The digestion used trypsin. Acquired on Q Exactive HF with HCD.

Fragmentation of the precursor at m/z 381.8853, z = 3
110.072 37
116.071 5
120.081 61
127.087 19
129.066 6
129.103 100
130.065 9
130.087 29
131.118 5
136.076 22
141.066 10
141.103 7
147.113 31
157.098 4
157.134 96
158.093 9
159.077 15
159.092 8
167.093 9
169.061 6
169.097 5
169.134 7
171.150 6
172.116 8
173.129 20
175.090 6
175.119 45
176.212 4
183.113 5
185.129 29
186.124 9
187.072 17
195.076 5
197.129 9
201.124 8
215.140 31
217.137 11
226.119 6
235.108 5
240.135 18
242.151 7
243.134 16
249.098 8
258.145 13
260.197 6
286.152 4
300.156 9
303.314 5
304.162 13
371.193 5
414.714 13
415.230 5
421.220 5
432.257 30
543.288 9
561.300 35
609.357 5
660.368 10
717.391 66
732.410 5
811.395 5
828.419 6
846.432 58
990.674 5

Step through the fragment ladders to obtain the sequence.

Precursor neutral mass is 1142.634 Da (m/z 381.8853, charge state 3+).

y series (read from the C-terminus; start 19.018, water plus a proton):
y1 175.119: +156.101 = R
y2 304.162: +129.043 = E
y3 432.257: +128.095 = K
y4 561.300: +129.043 = E
y5 660.368: +99.068 = V
y6 717.391: +57.023 = G
y7 846.432: +129.041 = E
The last y ion falls 297.21 short of MH+, which corresponds to residues left unassigned

Putting the steps together: <297.21>EGVEKER. This is not a full sequence.

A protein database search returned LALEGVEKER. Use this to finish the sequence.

Gap 297.21 -> LAL (297.205)
Peptide mass: 1142.630 Da (calculated).

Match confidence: near certain
Ion assignments: a2 (157.13), y1-NH3 (158.09), y1 (175.12), b2 (185.13), y2-H2O (286.15), internal LEG (300.16), y2 (304.16), internal ALEG (371.19), y7-H2O(2+) (414.71), y3-NH3 (415.23), y3 (432.26), y4-H2O (543.29), y4 (561.30), y5 (660.37), y6 (717.39), y7-H2O (828.42), y7 (846.43)